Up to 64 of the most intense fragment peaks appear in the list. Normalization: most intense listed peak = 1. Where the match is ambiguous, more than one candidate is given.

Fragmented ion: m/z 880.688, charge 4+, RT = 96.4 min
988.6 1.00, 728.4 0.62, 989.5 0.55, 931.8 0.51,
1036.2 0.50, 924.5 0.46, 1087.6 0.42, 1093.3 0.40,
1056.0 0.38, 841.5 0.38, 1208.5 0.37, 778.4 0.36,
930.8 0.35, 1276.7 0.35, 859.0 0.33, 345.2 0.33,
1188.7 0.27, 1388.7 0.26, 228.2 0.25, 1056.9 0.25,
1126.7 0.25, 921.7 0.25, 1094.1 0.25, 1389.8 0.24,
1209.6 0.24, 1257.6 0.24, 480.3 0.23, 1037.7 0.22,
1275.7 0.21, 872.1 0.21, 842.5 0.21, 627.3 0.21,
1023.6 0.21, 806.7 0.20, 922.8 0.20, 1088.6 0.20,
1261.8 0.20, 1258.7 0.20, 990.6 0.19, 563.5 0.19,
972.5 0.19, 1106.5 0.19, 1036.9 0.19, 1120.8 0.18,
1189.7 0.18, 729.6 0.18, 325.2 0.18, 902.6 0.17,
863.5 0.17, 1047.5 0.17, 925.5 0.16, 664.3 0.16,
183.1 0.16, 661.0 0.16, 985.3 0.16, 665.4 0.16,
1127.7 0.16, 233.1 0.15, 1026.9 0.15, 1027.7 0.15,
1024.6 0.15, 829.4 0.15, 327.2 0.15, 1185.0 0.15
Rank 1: LNVKNEELDAMMKEASGPINFTVFLTM(+15.99)FGEK
Match confidence: confident, 99%
Formula: C156H247N37O49S3
Calculated monoisotopic mass: 3518.7136 Da
Matched intensity: 54%
Bonds covered: 15 of 30
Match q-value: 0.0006
Order taken from the database: L1-N2, K4-A10, K13-G17, P18-I19, F28-K31
Peak annotations: 228.2 (b2+) | 327.2 (b3+) | 480.3 (y4+) | 627.3 (y5+) | 728.4 (y6+) | 729.6 (y6+ M+1) | 778.4 (b21+++) | 841.5 (y7+) | 842.5 (y7+ M+1) | 859.0 (y15++ or b15++) | 902.6 (y16++ or b16++) | 930.8 (b17++) | 931.8 (b25+++) | 988.6 (y8+) | 989.5 (y8+ M+1) | 1036.2 (b19++) | 1037.7 (b9-H2O+) | 1087.6 (y9+) | 1088.6 (y9+ M+1) | 1093.3 (b20++) | 1126.7 (b10+) | 1127.7 (b10+ M+1) | 1188.7 (y10+) | 1189.7 (y10+ M+1) | 1257.6 (b11+) | 1258.7 (b11+ M+1) | 1388.7 (b12+) | 1389.8 (b12+ M+1)

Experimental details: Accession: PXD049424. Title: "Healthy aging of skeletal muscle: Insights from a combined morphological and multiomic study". The analysed material came from Homo sapiens. Proteins were digested with trypsin. Mass spectrometer: Orbitrap Fusion Lumos. Fragmentation method: HCD. Fragment tolerance: 0.5 m/z.